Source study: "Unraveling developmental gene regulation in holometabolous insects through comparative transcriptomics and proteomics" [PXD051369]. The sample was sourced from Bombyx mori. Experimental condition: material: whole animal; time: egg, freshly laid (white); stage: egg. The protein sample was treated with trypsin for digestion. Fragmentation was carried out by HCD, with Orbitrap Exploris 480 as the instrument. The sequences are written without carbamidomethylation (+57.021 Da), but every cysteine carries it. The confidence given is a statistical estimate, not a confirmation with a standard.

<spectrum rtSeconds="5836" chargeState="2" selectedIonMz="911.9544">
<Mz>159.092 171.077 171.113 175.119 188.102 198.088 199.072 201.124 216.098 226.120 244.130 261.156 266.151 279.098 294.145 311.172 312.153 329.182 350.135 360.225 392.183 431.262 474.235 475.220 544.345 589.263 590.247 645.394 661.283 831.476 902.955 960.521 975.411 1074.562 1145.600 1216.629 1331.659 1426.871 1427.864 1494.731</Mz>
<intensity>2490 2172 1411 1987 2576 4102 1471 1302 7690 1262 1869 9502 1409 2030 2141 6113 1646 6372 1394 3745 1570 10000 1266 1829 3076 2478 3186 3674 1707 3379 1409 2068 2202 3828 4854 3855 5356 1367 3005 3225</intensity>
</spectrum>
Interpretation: QSLYDAANEWTIAVNK - high, 99%
Molecular formula: C81H123N21O27
Calculated mass: 1821.8897 Da
Mass error: +2.5 ppm
Intensity explained: 89%
Bond coverage: 13 of 15
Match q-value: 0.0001
Protein: Glutaredoxin domain-containing protein (A0A8R2GBD8)
Taxon: Bombyx mori
Neutral mass: 1821.894 Da
Stretches of unproven order: Q1-S2, N15-K16
What each peak is: 261.156 (y2), 360.225 (y3), 431.262 (y4), 544.345 (y5), 645.394 (y6), 831.476 (y7), 960.521 (y8), 1074.562 (y9), 1145.600 (y10), 1216.629 (y11), 1331.659 (y12), 1494.731 (y13), 216.098 (b2), 329.182 (b3), 244.130 (y2-NH3), 198.088 (b2-H2O), 199.072 (b2-NH3), 311.172 (b3-H2O), 312.153 (b3-NH3), 474.235 (b4-H2O), 475.220 (b4-NH3), 589.263 (b5-H2O), 590.247 (b5-NH3), 661.283 (b6-NH3), 975.411 (b9-NH3), 188.102 (a2), 902.955 (p-H2O 2+), 171.113 (int. AV), 201.124 (int. SL), 279.098 (int. YD), 350.135 (int. YDA), 392.183 (int. LYD), 159.092 (immonium W)